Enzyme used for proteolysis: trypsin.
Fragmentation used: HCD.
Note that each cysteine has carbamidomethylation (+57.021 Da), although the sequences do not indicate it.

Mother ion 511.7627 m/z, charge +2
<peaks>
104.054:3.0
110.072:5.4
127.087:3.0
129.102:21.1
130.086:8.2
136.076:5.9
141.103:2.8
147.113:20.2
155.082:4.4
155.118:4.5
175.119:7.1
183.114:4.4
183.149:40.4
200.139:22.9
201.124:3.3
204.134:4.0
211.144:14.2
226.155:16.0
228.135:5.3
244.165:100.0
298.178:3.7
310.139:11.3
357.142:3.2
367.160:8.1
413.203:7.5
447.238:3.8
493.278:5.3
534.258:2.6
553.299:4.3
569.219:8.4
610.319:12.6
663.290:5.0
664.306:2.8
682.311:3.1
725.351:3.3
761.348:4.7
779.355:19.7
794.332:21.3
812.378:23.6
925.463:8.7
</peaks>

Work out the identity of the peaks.
147.113	y1
244.165	y2
553.299	y5
610.319	y6
725.351	y7
812.378	y8
925.463	y9
211.144	b2
298.178	b3
413.203	b4
779.355	b8
129.102	y1-H2O
130.086	y1-NH3
226.155	y2-H2O
761.348	b8-H2O
183.149	a2
127.087	internal-GP-CO
155.082	internal-GP
183.114	internal-LS-H2O
201.124	internal-LS
310.139	internal-PPD
357.142	internal-SDGP
367.160	internal-DGPP

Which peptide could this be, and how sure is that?
PLSDGPPDPK
Confidence: almost certain, 99%
Lower-ranked matches: -

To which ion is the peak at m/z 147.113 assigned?
The ion y1 gives the peak at m/z 147.113; it corresponds to the last residue (K), charge 1+.